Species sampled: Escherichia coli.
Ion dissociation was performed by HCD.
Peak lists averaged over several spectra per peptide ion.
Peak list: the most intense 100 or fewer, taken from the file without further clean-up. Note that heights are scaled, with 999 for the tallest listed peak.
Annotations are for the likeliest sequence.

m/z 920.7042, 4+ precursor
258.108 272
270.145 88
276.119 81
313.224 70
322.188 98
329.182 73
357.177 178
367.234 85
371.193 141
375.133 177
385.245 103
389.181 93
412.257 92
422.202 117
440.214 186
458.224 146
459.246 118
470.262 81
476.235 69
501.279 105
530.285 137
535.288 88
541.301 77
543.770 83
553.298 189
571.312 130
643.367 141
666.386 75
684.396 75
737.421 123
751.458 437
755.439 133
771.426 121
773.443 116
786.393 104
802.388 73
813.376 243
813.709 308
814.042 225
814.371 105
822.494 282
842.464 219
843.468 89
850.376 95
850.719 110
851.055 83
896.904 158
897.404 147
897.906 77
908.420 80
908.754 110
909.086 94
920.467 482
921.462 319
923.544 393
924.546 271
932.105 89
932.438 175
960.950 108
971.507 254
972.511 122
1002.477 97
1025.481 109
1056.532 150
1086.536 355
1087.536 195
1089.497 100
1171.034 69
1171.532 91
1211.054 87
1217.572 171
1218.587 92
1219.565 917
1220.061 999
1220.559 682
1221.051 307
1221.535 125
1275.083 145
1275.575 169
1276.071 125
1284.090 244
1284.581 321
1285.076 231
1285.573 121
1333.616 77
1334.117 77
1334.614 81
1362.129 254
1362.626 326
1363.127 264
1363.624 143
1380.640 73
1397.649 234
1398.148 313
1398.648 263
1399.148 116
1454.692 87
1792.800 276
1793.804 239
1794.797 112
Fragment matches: 258.108 [b3-18], 276.119 [b3], 322.188 [y2], 357.177 [internal AGVE], 371.193 [b4-18], 385.245 [internal SILA], 389.181 [internal PYQ], 458.224 [b5-18], 459.246 [y3], 476.235 [b5], 530.285 [y4], 543.770 [y9(2+)], 571.312 [b6-18], 643.367 [y5], 684.396 [b7-18], 755.439 [b8-18], 771.426 [y6], 773.443 [b8], 813.376 [y20(3+)], 813.709 [y20(3+) 13C], 814.042 [y20(3+) 13C2], 814.371 [y20(3+) 13C3], 842.464 [y7], 843.468 [y7 13C], 896.904 [y15(2+)], 897.404 [y15(2+) 13C], 897.906 [y15(2+) 13C2], 908.420 [y23(3+)], 908.754 [y23(3+) 13C], 909.086 [y23(3+) 13C2], 932.105 [y24(3+)], 932.438 [y24(3+) 13C], 960.950 [y16(2+)], 971.507 [y8], 972.511 [y8 13C], 1025.481 [y17(2+)], 1086.536 [y9], 1087.536 [y9 13C], 1089.497 [y18(2+)], 1171.034 [y19(2+)], 1171.532 [y19(2+) 13C], 1211.054 [y20-17(2+)], 1217.572 [y10], 1218.587 [y10 13C], 1219.565 [y20(2+)], 1220.061 [y20(2+) 13C], 1220.559 [y20(2+) 13C2], 1221.051 [y20(2+) 13C3], 1275.083 [y21-18(2+)], 1275.575 [y21-18(2+) 13C], 1276.071 [y21-18(2+) 13C2], 1284.090 [y21(2+)], 1284.581 [y21(2+) 13C], 1285.076 [y21(2+) 13C2], 1285.573 [y21(2+) 13C3], 1333.616 [y22(2+)], 1334.117 [y22(2+) 13C], 1334.614 [y22(2+) 13C2], 1362.129 [y23(2+)], 1362.626 [y23(2+) 13C], 1363.127 [y23(2+) 13C2], 1363.624 [y23(2+) 13C3], 1380.640 [y11], 1397.649 [y24(2+)], 1398.148 [y24(2+) 13C], 1398.648 [y24(2+) 13C2], 1399.148 [y24(2+) 13C3], 1792.800 [y15], 1793.804 [y15 13C], 1794.797 [y15 13C2]
Leading candidate: TSSLSILAIAGVEPYQEKPGEEYMN[+0.9840]EAQLAHFR - 0.99
Chemical formula: C163H251N41O54S | Intensity explained: 74% | Bond coverage: 23 of 32 | Protein match: RNA polymerase-binding transcription factor DksA (dksA, P0ABS1) | Position in protein: 9-41 | Organism: Escherichia coli